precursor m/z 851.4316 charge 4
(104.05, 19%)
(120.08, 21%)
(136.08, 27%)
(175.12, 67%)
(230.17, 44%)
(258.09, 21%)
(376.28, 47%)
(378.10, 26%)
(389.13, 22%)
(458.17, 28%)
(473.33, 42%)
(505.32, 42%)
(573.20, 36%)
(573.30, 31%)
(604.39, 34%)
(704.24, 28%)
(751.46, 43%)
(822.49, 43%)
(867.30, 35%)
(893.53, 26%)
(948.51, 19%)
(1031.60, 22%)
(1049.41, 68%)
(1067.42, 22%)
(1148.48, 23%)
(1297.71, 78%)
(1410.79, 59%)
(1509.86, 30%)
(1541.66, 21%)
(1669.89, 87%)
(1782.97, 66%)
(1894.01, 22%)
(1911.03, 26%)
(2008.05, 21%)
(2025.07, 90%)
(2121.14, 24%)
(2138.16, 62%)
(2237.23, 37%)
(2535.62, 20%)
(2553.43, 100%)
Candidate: MPC(+57.02)AEDYLSVVLNQLC(+57.02)VLHEK(+229.16)TPVSDR (confidence 0.99)
Molecular formula: C144[13C]4H241N38[15N]O46S3
Theoretical neutral mass: 3401.6985 Da
Mass error: -0.3 ppm
Intensity explained: 69%
Backbone bonds with an ion: 16 of 26
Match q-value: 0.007
From protein: Albumin (ALB, P02768)
Location: 470-496
Observed mass: 3401.697 Da
Marked peaks: 104.05 [imm(M)] | 136.08 [imm(Y)] | 175.12 [y1+] | 230.17 [cleaved tag] | 258.09 [int. PC(+57.02)] | 389.13 [b3+] | 458.17 [int. PC(+57.02)AE] | 573.20 [int. PC(+57.02)AED] | 573.30 [y5+] | 704.24 [b6+] | 867.30 [b7+] | 1031.60 [y7+] | 1049.41 [b9-H2O+] | 1067.42 [b9+] | 1148.48 [b10-H2O+] | 1297.71 [y9+] | 1410.79 [y10+] | 1509.86 [y11+] | 1669.89 [y12+] | 1782.97 [y13+] | 1894.01 [y14-NH3+] | 1911.03 [y14+] | 2008.05 [y15-NH3+] | 2025.07 [y15+] | 2121.14 [y16-NH3+] | 2138.16 [y16+] | 2237.23 [y17+]

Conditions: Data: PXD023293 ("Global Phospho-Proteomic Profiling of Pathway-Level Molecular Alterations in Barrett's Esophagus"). The sample comes from Homo sapiens. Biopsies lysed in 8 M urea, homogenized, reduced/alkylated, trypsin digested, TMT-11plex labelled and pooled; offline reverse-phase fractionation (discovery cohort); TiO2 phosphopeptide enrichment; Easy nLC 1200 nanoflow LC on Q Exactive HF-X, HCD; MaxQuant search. Sample conditions: material: esophageal biopsy; multiplexed: Barrett's esophagus, paired adjacent normal and non-Barrett's control biopsies. Proteins were subjected to digestion with trypsin. Instrument of acquisition: Q Exactive HF-X. Charge deconvolution was applied to those fragments whose charge was readable.